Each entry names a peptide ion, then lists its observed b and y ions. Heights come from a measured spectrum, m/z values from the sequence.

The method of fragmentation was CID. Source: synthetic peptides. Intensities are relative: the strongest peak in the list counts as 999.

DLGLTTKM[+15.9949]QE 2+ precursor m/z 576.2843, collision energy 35
229.118 (140) <b_2>
276.119 (50) <y_2>
286.140 (400) <b_3>
377.176 (20) <y_6++>
399.224 (370) <b_4>
423.154 (80) <y_3>
433.718 (30) <y_7++>
438.728 (40) <b_8++>
462.229 (130) <y_8++>
500.271 (230) <b_5>
502.758 (330) <b_9++>
518.771 (30) <y_9++>
551.249 (170) <y_4>
601.319 (80) <b_6>
652.297 (360) <y_5>
729.414 (70) <b_7>
753.345 (999) <y_6>
866.429 (60) <y_7>
876.450 (160) <b_8>
923.450 (240) <y_8>
1004.508 (160) <b_9>

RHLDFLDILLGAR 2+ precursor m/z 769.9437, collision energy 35
294.167 (20) <b_2>
303.178 (20) <y_3>
379.232 (10) <y_7++>
391.719 (10) <b_6++>
407.251 (30) <b_3>
416.262 (20) <y_4>
449.233 (50) <b_7++>
505.775 (130) <b_8++>
522.278 (809) <b_4>
529.346 (30) <y_5>
562.317 (30) <b_9++>
618.859 (10) <b_10++>
642.430 (999) <y_6>
647.369 (30) <b_11++>
669.347 (30) <b_5>
682.888 (10) <b_12++>
691.893 (70) <y_12++>
757.457 (50) <y_7>
782.431 (30) <b_6>
870.541 (40) <y_8>
897.458 (779) <b_7>
1010.542 (60) <b_8>
1017.609 (979) <y_9>
1123.626 (70) <b_9>
1132.636 (130) <y_10>
1236.710 (60) <b_10>
1245.720 (110) <y_11>
1293.731 (10) <b_11>
1364.769 (50) <b_12>
1382.779 (170) <y_12>

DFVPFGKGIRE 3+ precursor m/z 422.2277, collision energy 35
263.103 (270) <b_2>
301.685 (30) <y_5++>
362.171 (100) <b_3>
403.730 (30) <y_7++>
452.256 (769) <y_8++>
501.790 (999) <y_9++>
575.324 (10) <y_10++>

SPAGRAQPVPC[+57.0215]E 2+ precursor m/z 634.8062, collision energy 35
308.091 (50) <y_2>
405.144 (739) <y_3>
481.264 (10) <b_10++>
540.289 (20) <b_6>
561.280 (110) <b_11++>
601.265 (180) <y_5>
668.347 (230) <b_7>
729.324 (10) <y_6>
765.400 (10) <b_8>
864.469 (999) <b_9>

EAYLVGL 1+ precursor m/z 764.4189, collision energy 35
288.192 (10) <y_3>
364.150 (80) <b_3>
401.276 (40) <y_4>
477.234 (300) <b_4>
564.339 (50) <y_5>
576.303 (999) <b_5>
633.324 (290) <b_6>
635.376 (20) <y_6>

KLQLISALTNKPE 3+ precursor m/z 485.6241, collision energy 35
148.060 (60) <y_1>
185.626 (50) <b_3++>
187.108 (20) <y_3++>
242.186 (90) <b_2>
244.129 (50) <y_4++>
245.113 (170) <y_2>
294.653 (210) <y_5++>
298.710 (70) <b_5++>
342.226 (430) <b_6++>
351.195 (180) <y_6++>
370.245 (130) <b_3>
373.208 (140) <y_3>
377.745 (440) <b_7++>
386.714 (70) <y_7++>
430.230 (250) <y_8++>
434.287 (989) <b_8++>
483.329 (30) <b_4>
541.832 (100) <b_10++>
543.314 (80) <y_10++>
588.299 (999) <y_5>
596.413 (350) <b_5>
605.880 (200) <b_11++>
607.343 (40) <y_11++>
654.406 (360) <b_12++>
663.885 (80) <y_12++>
683.445 (390) <b_6>
701.383 (150) <y_6>
754.482 (559) <b_7>
772.420 (20) <y_7>
859.452 (30) <y_8>
867.566 (90) <b_8>

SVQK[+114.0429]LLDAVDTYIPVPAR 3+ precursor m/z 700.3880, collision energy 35
270.169 (60) <y_5++>
326.711 (50) <y_6++>
343.209 (50) <y_3>
442.277 (10) <y_4>
534.806 (20) <b_9++>
539.330 (999) <y_5>
557.304 (10) <b_4>
592.320 (20) <b_10++>
642.843 (50) <b_11++>
652.414 (170) <y_6>
658.846 (20) <y_12++>
670.388 (30) <b_5>
715.388 (70) <y_13++>
724.375 (160) <b_12++>
771.930 (130) <y_14++>
780.917 (410) <b_13++>
783.472 (60) <b_6>
815.477 (30) <y_7>
829.443 (10) <b_14++>
878.978 (10) <b_15++>
898.499 (10) <b_7>
969.536 (20) <b_8>
1031.552 (20) <y_9>
1068.605 (30) <b_9>
1447.743 (40) <b_12>
1560.827 (20) <b_13>